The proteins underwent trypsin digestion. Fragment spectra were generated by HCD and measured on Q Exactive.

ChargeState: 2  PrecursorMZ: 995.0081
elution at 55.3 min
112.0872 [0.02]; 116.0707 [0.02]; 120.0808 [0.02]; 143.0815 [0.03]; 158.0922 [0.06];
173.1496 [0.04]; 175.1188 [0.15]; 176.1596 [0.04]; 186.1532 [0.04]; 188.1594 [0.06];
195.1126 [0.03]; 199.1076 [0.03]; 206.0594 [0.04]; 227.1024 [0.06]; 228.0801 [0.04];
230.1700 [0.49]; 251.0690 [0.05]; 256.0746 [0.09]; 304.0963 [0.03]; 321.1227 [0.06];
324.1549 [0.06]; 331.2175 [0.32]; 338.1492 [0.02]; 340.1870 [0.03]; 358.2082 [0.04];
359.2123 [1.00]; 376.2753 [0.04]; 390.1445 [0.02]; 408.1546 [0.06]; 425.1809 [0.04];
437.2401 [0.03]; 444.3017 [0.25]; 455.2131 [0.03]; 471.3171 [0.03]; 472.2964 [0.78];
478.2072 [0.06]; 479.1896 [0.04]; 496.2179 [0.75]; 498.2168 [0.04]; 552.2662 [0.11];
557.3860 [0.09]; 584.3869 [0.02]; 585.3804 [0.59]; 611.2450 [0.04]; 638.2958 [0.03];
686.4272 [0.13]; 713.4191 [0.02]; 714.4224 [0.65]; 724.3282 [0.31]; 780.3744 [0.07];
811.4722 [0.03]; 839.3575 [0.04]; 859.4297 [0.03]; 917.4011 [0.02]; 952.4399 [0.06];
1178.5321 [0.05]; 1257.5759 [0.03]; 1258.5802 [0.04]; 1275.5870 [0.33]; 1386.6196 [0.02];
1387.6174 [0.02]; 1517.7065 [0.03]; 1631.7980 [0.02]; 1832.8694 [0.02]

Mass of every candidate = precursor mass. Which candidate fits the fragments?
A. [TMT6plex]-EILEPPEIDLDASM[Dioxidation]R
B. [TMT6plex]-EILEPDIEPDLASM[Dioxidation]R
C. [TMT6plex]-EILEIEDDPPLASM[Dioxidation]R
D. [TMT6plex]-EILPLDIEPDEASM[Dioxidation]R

A, peptide [TMT6plex]-EILEPPEIDLDASM[Dioxidation]R.

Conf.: 0.90
Explained peaks: 112.0872 -> Imm-R-NH3 | 158.0922 -> y1-NH3 | 175.1188 -> y1 | 195.1126 -> internal-PP | 199.1076 -> internal-EP-CO | 227.1024 -> internal-EP | 230.1700 -> whole tag | 251.0690 -> internal-SM[Dioxidation] | 321.1227 -> y2-NH3 | 324.1549 -> internal-EPP | 331.2175 -> a1 | 338.1492 -> y2 | 340.1870 -> internal-LEP | 359.2123 -> b1 | 408.1546 -> y3-NH3 | 425.1809 -> y3 | 437.2401 -> internal-LEPP | 444.3017 -> a2 | 455.2131 -> internal-PEID | 472.2964 -> b2 | 478.2072 -> y4-H2O | 479.1896 -> y4-NH3 | 496.2179 -> y4 | 552.2662 -> internal-PPEID | 557.3860 -> a3 | 585.3804 -> b3 | 611.2450 -> y5 | 638.2958 -> y11(2+) | 686.4272 -> a4 | 714.4224 -> b4 | 724.3282 -> y6 | 811.4722 -> b5 | 839.3575 -> y7 | 952.4399 -> y8 | 1178.5321 -> y10 | 1257.5759 -> y11-H2O | 1258.5802 -> y11-H2O M+1 | 1275.5870 -> y11 | 1386.6196 -> y12-H2O | 1387.6174 -> y12-H2O M+1 | 1517.7065 -> y13